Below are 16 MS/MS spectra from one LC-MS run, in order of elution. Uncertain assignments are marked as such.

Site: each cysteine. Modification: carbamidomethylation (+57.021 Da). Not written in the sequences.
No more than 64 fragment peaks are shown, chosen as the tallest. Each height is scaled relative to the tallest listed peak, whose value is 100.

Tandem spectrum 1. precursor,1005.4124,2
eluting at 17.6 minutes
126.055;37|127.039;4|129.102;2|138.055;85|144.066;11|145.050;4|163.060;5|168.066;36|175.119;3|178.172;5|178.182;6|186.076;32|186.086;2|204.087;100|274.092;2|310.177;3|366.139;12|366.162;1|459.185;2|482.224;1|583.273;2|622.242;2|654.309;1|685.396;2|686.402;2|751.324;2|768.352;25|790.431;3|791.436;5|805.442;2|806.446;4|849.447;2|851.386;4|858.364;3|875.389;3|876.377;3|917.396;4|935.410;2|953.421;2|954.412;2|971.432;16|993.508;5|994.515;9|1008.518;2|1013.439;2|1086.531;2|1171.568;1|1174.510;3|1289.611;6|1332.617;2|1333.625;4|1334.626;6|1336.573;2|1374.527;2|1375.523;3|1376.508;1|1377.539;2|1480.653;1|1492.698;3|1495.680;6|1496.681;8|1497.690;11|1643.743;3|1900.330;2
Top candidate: NATGDYK carrying about 1241 Da of N-glycan of unsettled composition
Chance of being right: 90%
Close rivals: nothing close
Explained peaks: 204.087 -> HexNAc | 138.055 -> HexNAc fragment | 168.066 -> HexNAc-2H2O | 186.076 -> HexNAc-H2O | 768.352 -> Y0 | 971.432 -> Y1 | 366.139 -> HexHexNAc | 144.066 -> HexNAc fragment | 310.177 -> y(2) | 1174.510 -> Y2 | 186.086 -> b(2) | 622.242 -> b(6) | 583.273 -> y(5) | 459.185 -> b(5) | 129.102 -> y(1)-H2O | 1336.573 -> Y3 | 482.224 -> y(4) | 654.309 -> y(6)

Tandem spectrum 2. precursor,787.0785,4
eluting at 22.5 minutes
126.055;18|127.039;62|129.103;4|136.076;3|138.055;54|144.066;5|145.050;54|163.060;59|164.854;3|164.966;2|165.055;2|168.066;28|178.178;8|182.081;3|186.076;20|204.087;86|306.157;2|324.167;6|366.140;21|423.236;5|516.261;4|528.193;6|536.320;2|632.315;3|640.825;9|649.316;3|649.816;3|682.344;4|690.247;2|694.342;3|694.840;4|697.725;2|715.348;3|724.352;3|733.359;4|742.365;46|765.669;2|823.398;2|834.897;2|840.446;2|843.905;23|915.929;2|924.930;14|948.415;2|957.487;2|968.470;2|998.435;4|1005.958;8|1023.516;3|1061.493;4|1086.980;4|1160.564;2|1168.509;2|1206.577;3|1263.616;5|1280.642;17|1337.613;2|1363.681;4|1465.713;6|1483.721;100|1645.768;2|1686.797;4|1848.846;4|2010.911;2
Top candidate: VSHVLN(HexNAc2Hex9)DTHMK
Chance of being right: 90%
Close rivals: nothing close
Precursor mass error: +5.2 ppm
Matched intensity: 61%
Explained peaks: 1483.721 -> Y1 | 204.087 -> HexNAc | 138.055 -> HexNAc fragment | 742.365 -> Y1++ | 168.066 -> HexNAc-2H2O | 843.905 -> Y2++ | 366.140 -> HexHexNAc | 186.076 -> HexNAc-H2O | 1280.642 -> Y0 | 924.930 -> Y3++ | 640.825 -> Y0++ | 1005.958 -> Y4++ | 528.193 -> Hex2HexNAc | 324.167 -> b(3) | 144.066 -> HexNAc fragment | 423.236 -> b(4) | 1686.797 -> Y2 | 129.103 -> y(1)-H2O | 1086.980 -> Y5++ | 516.261 -> y(4) | 1848.846 -> Y3 | 536.320 -> b(5) | 957.487 -> y(8) | 306.157 -> b(3)-H2O | 2010.911 -> Y4

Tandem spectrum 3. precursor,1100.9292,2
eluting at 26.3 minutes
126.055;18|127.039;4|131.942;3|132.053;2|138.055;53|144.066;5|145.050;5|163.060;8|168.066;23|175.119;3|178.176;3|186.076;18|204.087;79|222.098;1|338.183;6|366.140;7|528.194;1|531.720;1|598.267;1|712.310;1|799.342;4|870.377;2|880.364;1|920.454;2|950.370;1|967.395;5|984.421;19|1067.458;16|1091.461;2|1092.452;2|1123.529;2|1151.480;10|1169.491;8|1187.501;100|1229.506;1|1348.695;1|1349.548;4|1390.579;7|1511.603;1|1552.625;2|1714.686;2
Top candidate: N(HexNAc2Hex5)ASNMEYR
Chance of being right: 90%
Close rivals: nothing close
Precursor mass error: +3.6 ppm
Matched intensity: 76%
Explained peaks: 1187.501 -> Y1 | 204.087 -> HexNAc | 138.055 -> HexNAc fragment | 168.066 -> HexNAc-2H2O | 984.421 -> Y0 | 186.076 -> HexNAc-H2O | 1390.579 -> Y2 | 366.140 -> HexHexNAc | 338.183 -> y(2) | 144.066 -> HexNAc fragment | 799.342 -> y(6) | 175.119 -> y(1) | 1714.686 -> Y4 | 1552.625 -> Y3 | 870.377 -> y(7) | 712.310 -> y(5) | 598.267 -> y(4) | 528.194 -> Hex2HexNAc

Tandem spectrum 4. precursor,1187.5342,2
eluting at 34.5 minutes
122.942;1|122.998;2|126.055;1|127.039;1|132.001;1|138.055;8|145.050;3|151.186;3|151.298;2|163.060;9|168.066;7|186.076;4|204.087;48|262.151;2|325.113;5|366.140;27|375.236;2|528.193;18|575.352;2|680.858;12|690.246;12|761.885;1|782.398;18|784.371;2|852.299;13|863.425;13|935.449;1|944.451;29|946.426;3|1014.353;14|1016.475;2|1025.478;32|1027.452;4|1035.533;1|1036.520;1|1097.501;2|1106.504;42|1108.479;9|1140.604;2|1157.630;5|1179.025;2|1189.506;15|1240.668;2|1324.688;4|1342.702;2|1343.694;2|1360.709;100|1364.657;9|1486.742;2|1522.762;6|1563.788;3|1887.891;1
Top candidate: NPN(HexNAc2Hex5)GTVTVISR
Chance of being right: 90%
Close rivals: nothing close
Precursor mass error: +4.6 ppm
Matched intensity: 65%
Explained peaks: 1360.709 -> Y1 | 204.087 -> HexNAc | 1025.478 -> Y5++ | 944.451 -> Y4++ | 366.140 -> HexHexNAc | 782.398 -> Y2++ | 528.193 -> Hex2HexNAc | 863.425 -> Y3++ | 680.858 -> Y1++ | 138.055 -> HexNAc fragment | 168.066 -> HexNAc-2H2O | 1157.630 -> Y0 | 186.076 -> HexNAc-H2O | 1563.788 -> Y2 | 575.352 -> y(5) | 375.236 -> y(3) | 262.151 -> y(2) | 1887.891 -> Y4

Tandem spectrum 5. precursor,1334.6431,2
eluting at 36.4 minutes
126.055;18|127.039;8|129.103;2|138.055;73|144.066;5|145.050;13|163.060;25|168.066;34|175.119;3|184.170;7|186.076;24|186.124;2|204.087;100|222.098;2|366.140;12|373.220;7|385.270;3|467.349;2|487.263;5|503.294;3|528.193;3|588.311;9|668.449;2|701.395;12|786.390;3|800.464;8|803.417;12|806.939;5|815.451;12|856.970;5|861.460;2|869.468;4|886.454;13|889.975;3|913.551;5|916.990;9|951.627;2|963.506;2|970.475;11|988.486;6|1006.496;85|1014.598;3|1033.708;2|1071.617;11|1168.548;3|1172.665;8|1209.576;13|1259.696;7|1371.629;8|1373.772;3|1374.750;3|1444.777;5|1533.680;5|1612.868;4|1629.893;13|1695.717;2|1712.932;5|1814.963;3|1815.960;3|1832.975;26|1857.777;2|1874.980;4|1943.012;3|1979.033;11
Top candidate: GKAN(HexNAc2Hex3Fuc1)STGTLVITNPTR
Chance of being right: 90%
Close rivals: nothing close
Precursor mass error: +4.5 ppm
Matched intensity: 58%
Organism: Mus musculus
Explained peaks: 204.087 -> HexNAc | 138.055 -> HexNAc fragment | 168.066 -> HexNAc-2H2O | 1832.975 -> Y1 | 186.076 -> HexNAc-H2O | 1629.893 -> Y0 | 815.451 -> Y0++ | 701.395 -> y(6) | 366.140 -> HexHexNAc | 1979.033 -> Y1+Fuc | 1071.617 -> y(10) | 916.990 -> Y1++ | 588.311 -> y(5) | 800.464 -> y(7) | 1172.665 -> y(11) | 1259.696 -> y(12) | 373.220 -> y(3) | 1444.777 -> y(14) | 144.066 -> HexNAc fragment | 913.551 -> y(8) | 487.263 -> y(4) | 1014.598 -> y(9) | 528.193 -> Hex2HexNAc | 175.119 -> y(1) | 186.124 -> b(2)

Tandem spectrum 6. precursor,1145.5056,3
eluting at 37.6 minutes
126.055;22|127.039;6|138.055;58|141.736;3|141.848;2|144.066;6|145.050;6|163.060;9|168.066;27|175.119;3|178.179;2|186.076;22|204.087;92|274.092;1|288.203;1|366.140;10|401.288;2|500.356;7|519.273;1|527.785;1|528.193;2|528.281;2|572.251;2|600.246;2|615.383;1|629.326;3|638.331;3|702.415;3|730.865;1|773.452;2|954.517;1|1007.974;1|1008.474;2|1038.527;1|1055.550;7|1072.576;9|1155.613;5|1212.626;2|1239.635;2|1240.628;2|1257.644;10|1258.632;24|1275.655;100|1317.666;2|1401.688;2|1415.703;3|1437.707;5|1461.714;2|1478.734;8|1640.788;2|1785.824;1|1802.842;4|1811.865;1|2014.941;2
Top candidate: QGNASDVILR with an N-glycan of about 2362 Da, composition not settled
Chance of being right: 90%
Close rivals: nothing close
Explained peaks: 1275.655 -> Y1 | 204.087 -> HexNAc | 138.055 -> HexNAc fragment | 168.066 -> HexNAc-2H2O | 186.076 -> HexNAc-H2O | 366.140 -> HexHexNAc | 1072.576 -> Y0 | 1478.734 -> Y2 | 500.356 -> y(4) | 144.066 -> HexNAc fragment | 1802.842 -> Y4 | 175.119 -> y(1) | 638.331 -> Y1++ | 702.415 -> y(6) | 1640.788 -> Y3 | 401.288 -> y(3) | 528.193 -> Hex2HexNAc | 773.452 -> y(7) | 615.383 -> y(5) | 288.203 -> y(2)

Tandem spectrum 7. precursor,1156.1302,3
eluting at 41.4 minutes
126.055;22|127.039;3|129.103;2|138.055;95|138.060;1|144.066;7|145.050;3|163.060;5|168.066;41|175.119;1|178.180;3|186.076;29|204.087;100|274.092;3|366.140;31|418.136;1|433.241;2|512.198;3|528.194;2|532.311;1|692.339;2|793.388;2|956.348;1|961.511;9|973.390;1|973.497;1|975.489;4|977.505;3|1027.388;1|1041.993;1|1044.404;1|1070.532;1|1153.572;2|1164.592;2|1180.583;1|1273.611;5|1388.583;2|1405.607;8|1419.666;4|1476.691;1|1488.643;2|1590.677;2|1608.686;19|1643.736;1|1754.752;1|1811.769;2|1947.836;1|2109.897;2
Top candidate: DYGNYTCVATNK plus an N-glycan near 2061 Da; its composition is open
Chance of being right: 90%
Close rivals: nothing close
Explained peaks: 204.087 -> HexNAc | 138.055 -> HexNAc fragment | 168.066 -> HexNAc-2H2O | 366.140 -> HexHexNAc | 186.076 -> HexNAc-H2O | 1608.686 -> Y1 | 1405.607 -> Y0 | 144.066 -> HexNAc fragment | 512.198 -> HexHexNAcFuc | 129.103 -> y(1)-H2O | 793.388 -> y(7) | 692.339 -> y(6) | 433.241 -> y(4) | 1811.769 -> Y2 | 528.194 -> Hex2HexNAc | 1754.752 -> Y1+Fuc | 956.348 -> b(8)-NH3 | 1027.388 -> b(9)-NH3 | 1044.404 -> b(9) | 532.311 -> y(5)

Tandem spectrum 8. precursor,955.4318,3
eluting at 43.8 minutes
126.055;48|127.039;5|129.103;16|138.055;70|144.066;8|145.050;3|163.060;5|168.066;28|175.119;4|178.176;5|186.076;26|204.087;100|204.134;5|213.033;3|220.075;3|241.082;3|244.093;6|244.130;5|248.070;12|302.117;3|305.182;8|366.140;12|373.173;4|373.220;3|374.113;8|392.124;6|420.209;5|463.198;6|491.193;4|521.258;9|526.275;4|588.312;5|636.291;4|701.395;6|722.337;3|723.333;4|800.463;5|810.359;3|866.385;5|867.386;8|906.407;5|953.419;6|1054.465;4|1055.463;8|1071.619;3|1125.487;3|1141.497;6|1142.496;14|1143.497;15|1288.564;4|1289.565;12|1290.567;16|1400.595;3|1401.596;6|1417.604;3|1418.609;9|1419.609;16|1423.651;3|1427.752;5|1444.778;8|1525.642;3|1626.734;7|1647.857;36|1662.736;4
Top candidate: AN(HexNAc3Hex5)STGTLVITNPTR
Chance of being right: 90%
Close rivals: nothing close
Precursor mass error: +1.1 ppm
Matched intensity: 47%
Organism: Mus musculus
Explained peaks: 204.087 -> HexNAc | 138.055 -> HexNAc fragment | 1647.857 -> Y1 | 168.066 -> HexNAc-2H2O | 186.076 -> HexNAc-H2O | 366.140 -> HexHexNAc | 144.066 -> HexNAc fragment | 1444.778 -> Y0 | 701.395 -> y(6) | 800.463 -> y(7) | 588.312 -> y(5) | 175.119 -> y(1) | 1071.619 -> y(10) | 373.220 -> y(3)

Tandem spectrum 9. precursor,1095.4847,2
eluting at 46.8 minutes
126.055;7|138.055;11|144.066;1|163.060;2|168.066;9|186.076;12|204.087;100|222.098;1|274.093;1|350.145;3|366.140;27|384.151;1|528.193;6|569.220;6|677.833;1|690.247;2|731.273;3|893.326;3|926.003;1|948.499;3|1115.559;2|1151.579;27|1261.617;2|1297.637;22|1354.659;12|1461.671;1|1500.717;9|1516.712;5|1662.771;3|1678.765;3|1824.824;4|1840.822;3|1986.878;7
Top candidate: not identified

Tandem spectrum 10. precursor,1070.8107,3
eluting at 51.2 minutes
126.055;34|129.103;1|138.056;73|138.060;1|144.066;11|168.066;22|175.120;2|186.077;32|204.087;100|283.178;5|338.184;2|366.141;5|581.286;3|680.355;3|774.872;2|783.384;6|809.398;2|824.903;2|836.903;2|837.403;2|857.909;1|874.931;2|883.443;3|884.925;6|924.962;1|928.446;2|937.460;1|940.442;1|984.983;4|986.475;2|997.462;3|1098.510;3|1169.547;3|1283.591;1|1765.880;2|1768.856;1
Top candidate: ISPGKNATGMEVGWYR with an N-glycan of about 1445 Da, composition not settled
Chance of being right: 90%
Close rivals: nothing close
Explained peaks: 204.087 -> HexNAc | 138.056 -> HexNAc fragment | 186.077 -> HexNAc-H2O | 168.066 -> HexNAc-2H2O | 144.066 -> HexNAc fragment | 783.384 -> y(14)++ | 366.141 -> HexHexNAc | 283.178 -> int(PGK) | 984.983 -> Y1++ | 581.286 -> y(4) | 997.462 -> y(8) | 1098.510 -> y(9) | 883.443 -> Y0++ | 680.355 -> y(5) | 1169.547 -> y(10) | 774.872 -> y(14)-NH3++ | 175.120 -> y(1) | 1765.880 -> Y0 | 338.184 -> y(2) | 809.398 -> y(6) | 1283.591 -> y(11) | 940.442 -> y(7)

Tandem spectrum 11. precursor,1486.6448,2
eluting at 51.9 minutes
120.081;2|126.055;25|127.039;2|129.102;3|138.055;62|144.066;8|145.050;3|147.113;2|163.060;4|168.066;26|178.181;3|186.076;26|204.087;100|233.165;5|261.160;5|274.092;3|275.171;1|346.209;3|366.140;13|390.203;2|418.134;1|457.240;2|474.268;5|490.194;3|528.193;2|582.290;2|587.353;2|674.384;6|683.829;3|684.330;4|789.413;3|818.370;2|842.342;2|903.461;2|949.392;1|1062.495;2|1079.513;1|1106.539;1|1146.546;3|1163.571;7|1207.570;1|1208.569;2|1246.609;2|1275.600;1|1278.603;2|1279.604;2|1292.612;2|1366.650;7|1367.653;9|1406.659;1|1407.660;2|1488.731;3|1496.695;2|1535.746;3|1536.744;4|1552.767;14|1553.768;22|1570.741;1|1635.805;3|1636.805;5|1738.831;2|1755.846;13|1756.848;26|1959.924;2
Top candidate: FLEPYNDSIQAQK with an N-glycan of about 1420 Da, composition not settled
Chance of being right: 90%
Close rivals: nothing close
Explained peaks: 204.087 -> HexNAc | 138.055 -> HexNAc fragment | 168.066 -> HexNAc-2H2O | 186.076 -> HexNAc-H2O | 1756.848 -> Y1 isotope | 1553.768 -> Y0 isotope | 1552.767 -> Y0 | 366.140 -> HexHexNAc | 1755.846 -> Y1 | 144.066 -> HexNAc fragment | 1163.571 -> y(10) | 674.384 -> y(6) | 474.268 -> y(4) | 233.165 -> a(2) | 261.160 -> b(2) | 789.413 -> y(7) | 129.102 -> y(1)-H2O | 346.209 -> y(3) | 490.194 -> int(PYND) | 1146.546 -> y(10)-NH3 | 587.353 -> y(5) | 903.461 -> y(8) | 528.193 -> Hex2HexNAc | 390.203 -> b(3) | 457.240 -> y(4)-NH3 | 1407.660 -> b(12) isotope | 120.081 -> imm. F | 582.290 -> y(10)++ | 1292.612 -> y(11) | 1279.604 -> b(11) isotope | 147.113 -> y(1) | 1208.569 -> b(10) isotope | 1278.603 -> b(11) | 1406.659 -> b(12) | 1207.570 -> b(10) | 1079.513 -> b(9) | 275.171 -> y(2) | 949.392 -> b(8)-NH3

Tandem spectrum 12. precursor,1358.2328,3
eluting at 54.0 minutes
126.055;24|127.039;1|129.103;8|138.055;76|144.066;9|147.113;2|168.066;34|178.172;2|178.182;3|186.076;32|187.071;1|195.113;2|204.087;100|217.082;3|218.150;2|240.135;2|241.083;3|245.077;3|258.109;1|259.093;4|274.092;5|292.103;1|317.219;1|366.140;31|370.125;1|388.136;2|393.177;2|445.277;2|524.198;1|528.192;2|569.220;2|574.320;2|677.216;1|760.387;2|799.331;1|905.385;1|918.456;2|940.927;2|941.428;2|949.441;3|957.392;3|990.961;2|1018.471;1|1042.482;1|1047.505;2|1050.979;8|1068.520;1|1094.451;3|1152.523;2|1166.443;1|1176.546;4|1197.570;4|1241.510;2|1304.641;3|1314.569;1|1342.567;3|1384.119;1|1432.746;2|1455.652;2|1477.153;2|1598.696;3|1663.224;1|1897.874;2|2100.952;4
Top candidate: GNGTLITFHSAFQCCGK plus an N-glycan near 2175 Da; its composition is open
Chance of being right: 90%
Close rivals: nothing close
Explained peaks: 204.087 -> HexNAc | 138.055 -> HexNAc fragment | 168.066 -> HexNAc-2H2O | 186.076 -> HexNAc-H2O | 366.140 -> HexHexNAc | 144.066 -> HexNAc fragment | 129.103 -> y(1)-H2O | 1050.979 -> Y1++ | 2100.952 -> Y1 | 1094.451 -> y(9) | 1342.567 -> y(11) | 949.441 -> Y0++ | 957.392 -> y(8) | 1152.523 -> Y2++ | 1897.874 -> Y0 | 1241.510 -> y(10) | 528.192 -> Hex2HexNAc | 147.113 -> y(1) | 1455.652 -> y(12) | 1314.569 -> Y4++ | 799.331 -> y(6) | 524.198 -> y(4)

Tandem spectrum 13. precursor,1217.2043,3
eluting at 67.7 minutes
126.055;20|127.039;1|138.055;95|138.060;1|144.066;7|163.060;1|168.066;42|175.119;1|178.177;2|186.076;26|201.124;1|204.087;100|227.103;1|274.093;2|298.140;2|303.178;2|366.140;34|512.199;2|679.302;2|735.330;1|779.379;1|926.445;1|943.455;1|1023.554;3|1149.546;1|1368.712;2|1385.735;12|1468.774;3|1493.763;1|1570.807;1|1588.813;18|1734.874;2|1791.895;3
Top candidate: no confident match

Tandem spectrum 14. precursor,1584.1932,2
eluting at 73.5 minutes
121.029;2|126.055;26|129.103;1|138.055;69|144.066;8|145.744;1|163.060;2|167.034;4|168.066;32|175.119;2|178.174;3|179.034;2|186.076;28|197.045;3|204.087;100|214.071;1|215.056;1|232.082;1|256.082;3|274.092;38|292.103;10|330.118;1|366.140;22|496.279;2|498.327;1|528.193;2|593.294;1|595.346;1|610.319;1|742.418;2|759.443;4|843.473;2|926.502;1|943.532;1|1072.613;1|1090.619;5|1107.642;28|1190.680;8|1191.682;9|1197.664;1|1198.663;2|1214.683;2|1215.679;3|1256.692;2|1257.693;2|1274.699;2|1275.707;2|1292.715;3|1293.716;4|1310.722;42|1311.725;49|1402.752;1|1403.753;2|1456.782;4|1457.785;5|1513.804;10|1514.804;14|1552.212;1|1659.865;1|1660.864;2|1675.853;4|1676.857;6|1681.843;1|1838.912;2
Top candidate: VLTLAN(HexNAc4Hex5Fuc1NeuAc1)FTTK
Chance of being right: 90%
Close rivals: nothing close
Precursor mass error: +1.1 ppm
Matched intensity: 82%
Organism: Mus musculus
Explained peaks: 204.087 -> HexNAc | 138.055 -> HexNAc fragment | 1311.725 -> Y1 isotope | 1310.722 -> Y1 | 274.092 -> NeuAc-H2O | 168.066 -> HexNAc-2H2O | 1107.642 -> Y0 | 186.076 -> HexNAc-H2O | 366.140 -> HexHexNAc | 1514.804 -> Y2 isotope | 292.103 -> NeuAc | 1513.804 -> Y2 | 144.066 -> HexNAc fragment | 1676.857 -> Y3 isotope | 1457.785 -> Y1+Fuc isotope | 1456.782 -> Y1+Fuc | 759.443 -> b(7) | 1675.853 -> Y3 | 742.418 -> b(7)-NH3 | 1660.864 -> Y2+Fuc isotope | 843.473 -> b(8)-NH3 | 528.193 -> Hex2HexNAc | 496.279 -> y(4) | 610.319 -> y(5) | 1659.865 -> Y2+Fuc | 593.294 -> y(5)-NH3 | 498.327 -> b(5) | 129.103 -> y(1)-H2O | 595.346 -> b(6)-NH3 | 943.532 -> b(9)-H2O

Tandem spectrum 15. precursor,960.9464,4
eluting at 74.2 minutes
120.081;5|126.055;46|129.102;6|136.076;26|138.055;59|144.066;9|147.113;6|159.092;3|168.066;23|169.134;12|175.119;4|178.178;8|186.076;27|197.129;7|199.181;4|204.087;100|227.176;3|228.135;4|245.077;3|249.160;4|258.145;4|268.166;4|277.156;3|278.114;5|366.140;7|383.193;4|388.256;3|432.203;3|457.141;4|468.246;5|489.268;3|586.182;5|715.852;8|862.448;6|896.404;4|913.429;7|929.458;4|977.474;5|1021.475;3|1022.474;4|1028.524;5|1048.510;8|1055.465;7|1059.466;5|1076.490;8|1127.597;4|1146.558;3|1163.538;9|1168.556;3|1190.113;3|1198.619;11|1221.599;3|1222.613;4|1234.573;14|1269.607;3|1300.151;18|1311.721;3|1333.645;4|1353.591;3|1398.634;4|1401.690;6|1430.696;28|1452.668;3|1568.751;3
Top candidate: YIITWDHVVALSNESTVTGYK carrying about 1445 Da of N-glycan of unsettled composition
Chance of being right: 90%
Close rivals: nothing close
Explained peaks: 204.087 -> HexNAc | 138.055 -> HexNAc fragment | 186.076 -> HexNAc-H2O | 136.076 -> imm. Y | 168.066 -> HexNAc-2H2O | 1300.151 -> Y1++ | 1198.619 -> b(10) | 144.066 -> HexNAc fragment | 366.140 -> HexHexNAc | 147.113 -> y(1) | 129.102 -> y(1)-H2O | 1401.690 -> Y2++ | 468.246 -> y(4) | 1028.524 -> b(8) | 1127.597 -> b(9) | 249.160 -> a(2) | 258.145 -> int(VTG) | 199.181 -> int(II-CO) | 929.458 -> b(7) | 277.156 -> b(2) | 1311.721 -> b(11) | 227.176 -> int(II) | 159.092 -> imm. W

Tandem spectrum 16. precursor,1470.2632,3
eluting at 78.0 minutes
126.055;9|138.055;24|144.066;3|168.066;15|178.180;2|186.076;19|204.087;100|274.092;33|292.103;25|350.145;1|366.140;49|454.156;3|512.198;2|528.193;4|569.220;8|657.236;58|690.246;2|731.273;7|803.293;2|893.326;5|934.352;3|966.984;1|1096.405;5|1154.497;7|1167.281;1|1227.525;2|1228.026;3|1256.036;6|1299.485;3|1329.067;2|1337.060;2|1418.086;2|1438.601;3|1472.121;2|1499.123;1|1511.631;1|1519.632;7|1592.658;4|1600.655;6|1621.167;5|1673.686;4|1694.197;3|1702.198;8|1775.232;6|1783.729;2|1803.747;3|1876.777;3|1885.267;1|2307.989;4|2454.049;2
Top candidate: none found

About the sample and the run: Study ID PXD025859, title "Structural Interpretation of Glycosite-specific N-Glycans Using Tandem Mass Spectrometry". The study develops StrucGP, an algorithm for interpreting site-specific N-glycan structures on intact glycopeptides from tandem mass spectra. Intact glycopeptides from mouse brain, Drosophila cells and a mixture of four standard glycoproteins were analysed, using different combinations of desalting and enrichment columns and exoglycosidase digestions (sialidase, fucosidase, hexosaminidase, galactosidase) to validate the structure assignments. Experimental condition: organism: Mus musculus; material: brain; treatment: untreated; extract: MAX glycopeptide enrichment. Digestion was done with trypsin. Setup: Orbitrap Fusion Lumos, HCD.